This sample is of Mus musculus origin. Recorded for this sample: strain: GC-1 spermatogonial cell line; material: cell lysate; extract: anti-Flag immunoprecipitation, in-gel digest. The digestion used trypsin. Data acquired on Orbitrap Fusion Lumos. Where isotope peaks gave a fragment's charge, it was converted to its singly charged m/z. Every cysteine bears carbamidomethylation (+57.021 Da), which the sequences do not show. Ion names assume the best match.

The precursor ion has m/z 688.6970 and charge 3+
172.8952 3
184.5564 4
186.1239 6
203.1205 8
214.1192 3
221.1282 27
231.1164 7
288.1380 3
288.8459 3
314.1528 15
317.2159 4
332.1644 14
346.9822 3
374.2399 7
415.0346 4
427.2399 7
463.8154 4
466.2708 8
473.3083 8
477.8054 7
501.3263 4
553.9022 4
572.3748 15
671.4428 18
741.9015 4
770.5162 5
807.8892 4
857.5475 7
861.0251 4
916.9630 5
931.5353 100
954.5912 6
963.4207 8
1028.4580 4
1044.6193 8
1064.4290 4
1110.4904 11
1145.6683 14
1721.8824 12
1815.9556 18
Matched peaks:
m/z 317.2159: y3 +LGK
m/z 374.2399: y4 +G
m/z 473.3083: y5 +V
m/z 572.3748: y6 +V
m/z 671.4428: y7 +V
m/z 770.5162: y8 +V
m/z 857.5475: y9 +S
m/z 954.5912: y10 +P
m/z 477.8054: y10²⁺
m/z 741.9015: y14²⁺
m/z 1815.9556: y17 +YGL
m/z 963.4207: b8
m/z 1110.4904: b9 +F
m/z 186.1239: y2-H2O
m/z 231.1164: b2-H2O
m/z 221.1282: a2
Call: TFYGLHQ[+0.9840]DFPSVVVVGLGK
How sure: 95%
PTMs: deamidation on Q7
Calculated monoisotopic mass: 2063.0728 Da
Mass error: -1.7 ppm
Intensity explained: 39%
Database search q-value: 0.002
Taxon: Mus musculus
Order not shown by the fragments: T1-F2, Y3-L5, H6-D8, L17-K19